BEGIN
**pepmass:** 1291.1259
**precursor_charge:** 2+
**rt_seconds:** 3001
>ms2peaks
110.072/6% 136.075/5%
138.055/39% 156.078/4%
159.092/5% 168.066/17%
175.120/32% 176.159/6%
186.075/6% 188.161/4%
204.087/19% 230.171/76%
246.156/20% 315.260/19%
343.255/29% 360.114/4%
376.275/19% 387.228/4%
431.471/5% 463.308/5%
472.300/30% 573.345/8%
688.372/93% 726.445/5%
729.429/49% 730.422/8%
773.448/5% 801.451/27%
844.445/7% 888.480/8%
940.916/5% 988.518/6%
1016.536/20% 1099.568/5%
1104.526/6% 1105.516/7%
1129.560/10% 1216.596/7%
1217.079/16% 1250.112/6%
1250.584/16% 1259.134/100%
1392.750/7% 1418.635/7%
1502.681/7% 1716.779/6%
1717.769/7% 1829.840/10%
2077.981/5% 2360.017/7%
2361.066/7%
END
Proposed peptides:
1. [TMT6plex]-LETDISQM[Oxidation]QGEMEDILQEAR - highly likely, 95%
Mods: a TMT 6/10/11-plex tag on the N-terminus and oxidation on M8; Molecular formula: C103[13C]4H178N27[15N]O41S2; Monoisotopic mass: 2580.2250 Da; Matched intensity: 54%; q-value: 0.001; Taxon: Homo sapiens; Measured neutral mass: 2580.237 Da
Matched peaks:
y_1+: 175.120
tag ion: 230.171
y_2+: 246.156
a_1+: 315.260
b_1+: 343.255
b_2+: 472.300
b_3+: 573.345
b_4+: 688.372
y_6+: 729.429
b_5+: 801.451
y_7+: 844.445
b_6+: 888.480
b_7+: 1016.536
y_9+: 1104.526
y_12+: 1418.635
y_15-CH4SO+: 1716.779
y_15-CH4SO+ 13C: 1717.769

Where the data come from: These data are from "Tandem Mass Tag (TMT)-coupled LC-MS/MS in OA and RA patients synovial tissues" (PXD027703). In terms of species, the sample is from Homo sapiens. Sample conditions: run type: fraction series; material: synovial tissue; mixed groups: rheumatoid arthritis pools and osteoarthritis pools; extract: high pH reversed-phase peptide fraction. Cleaved with trypsin. Recorded with HCD fragmentation (instrument: Q Exactive).